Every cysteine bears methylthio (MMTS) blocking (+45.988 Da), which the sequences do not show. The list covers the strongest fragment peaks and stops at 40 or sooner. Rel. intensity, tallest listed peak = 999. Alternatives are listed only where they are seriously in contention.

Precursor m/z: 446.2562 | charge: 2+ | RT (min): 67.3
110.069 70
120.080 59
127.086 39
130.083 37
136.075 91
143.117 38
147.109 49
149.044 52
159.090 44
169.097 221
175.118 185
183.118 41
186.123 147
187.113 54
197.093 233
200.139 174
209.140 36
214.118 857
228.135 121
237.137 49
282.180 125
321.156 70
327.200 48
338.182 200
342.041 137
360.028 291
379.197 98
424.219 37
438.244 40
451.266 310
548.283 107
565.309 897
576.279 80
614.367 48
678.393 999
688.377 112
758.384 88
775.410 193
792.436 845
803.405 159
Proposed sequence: VNINLYR
Confidence: very strong, 99%
Modified residues: none
Chemical formula: C40H66N12O11
Theoretical neutral mass: 890.4974 Da
Matched intensity: 74%
Bonds covered: 6 of 6
Precursor neutral mass: 890.498 Da
Residues whose order the peaks leave open: none
Assignments:
110.069 70 ?
120.080 59 ?
127.086 39 ?
130.083 37 ?
136.075 91 Y immonium
143.117 38 ?
147.109 49 ?
149.044 52 ?
159.090 44 ?
169.097 221 ?
175.118 185 y1
183.118 41 ?
186.123 147 a2
187.113 54 ?
197.093 233 b2-NH3
200.139 174 NI-CO internal
209.140 36 ?
214.118 857 b2
228.135 121 NI internal
237.137 49 ?
282.180 125 ?
321.156 70 y2-NH3
327.200 48 b3
338.182 200 y2
342.041 137 ?
360.028 291 ?
379.197 98 ?
424.219 37 b4-NH3
438.244 40 ?
451.266 310 y3
548.283 107 y4-NH3
565.309 897 y4
576.279 80 ?
614.367 48 ?
678.393 999 y5
688.377 112 ?
758.384 88 ?
775.410 193 y6-NH3
792.436 845 y6
803.405 159 ?

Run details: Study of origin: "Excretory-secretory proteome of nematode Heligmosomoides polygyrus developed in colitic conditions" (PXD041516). The sample was sourced from Heligmosomoides polygyrus bakeri. L4 larvae collected 6 days post infection, cultured in vitro by sex; excretory-secretory proteins trypsin digested; LC-MS/MS on LTQ Orbitrap Elite (HCD); Mascot search against NCBInr Nematoda. Sample conditions: material: excretory-secretory products; time: L4 stage (6 days post infection). The proteins underwent trypsin digestion. The experiment used LTQ Orbitrap Elite as its mass spectrometer.